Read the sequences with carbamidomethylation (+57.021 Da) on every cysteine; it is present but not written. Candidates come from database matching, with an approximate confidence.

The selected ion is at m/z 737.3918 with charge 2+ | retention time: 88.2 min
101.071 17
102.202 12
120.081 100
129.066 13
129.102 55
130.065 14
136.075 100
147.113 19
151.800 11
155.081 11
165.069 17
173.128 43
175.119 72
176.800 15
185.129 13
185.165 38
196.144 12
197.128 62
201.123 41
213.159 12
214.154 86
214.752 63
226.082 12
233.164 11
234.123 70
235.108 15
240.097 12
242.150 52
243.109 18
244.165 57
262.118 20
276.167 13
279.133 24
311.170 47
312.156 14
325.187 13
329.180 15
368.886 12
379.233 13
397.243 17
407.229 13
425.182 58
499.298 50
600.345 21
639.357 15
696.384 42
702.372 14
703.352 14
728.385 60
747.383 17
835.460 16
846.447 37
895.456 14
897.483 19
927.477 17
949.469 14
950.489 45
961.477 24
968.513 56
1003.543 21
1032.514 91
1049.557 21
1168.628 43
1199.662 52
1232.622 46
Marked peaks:
y1 175.119
y5 499.298
y6 600.345
y7 747.383
y8 846.447
y9 961.477
y10 1032.514
y12 1232.622
b2 242.150
b3 329.180
y9-CH4SO 897.483
y10-CH4SO 968.513
y12-CH4SO 1168.628
b3-H2O 311.170
b3-NH3 312.156
a1 101.071
a2 214.154
precursor-H2O(2+) 728.385
PGGI internal 325.187
Best hit: QLSIADVM[Oxidation]TPGGIR (confidence 0.99)
Molecular formula: C62H108N18O21S; Monoisotopic mass: 1472.7657 Da; Error: +2.3 ppm; Share of listed intensity explained: 37%; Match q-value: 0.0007; Precursor neutral mass: 1472.769 Da; Order not fixed by the main ion series: Q1-L2, P10-I13

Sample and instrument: For digestion, trypsin was used. Instrument for these spectra: Q Exactive HF.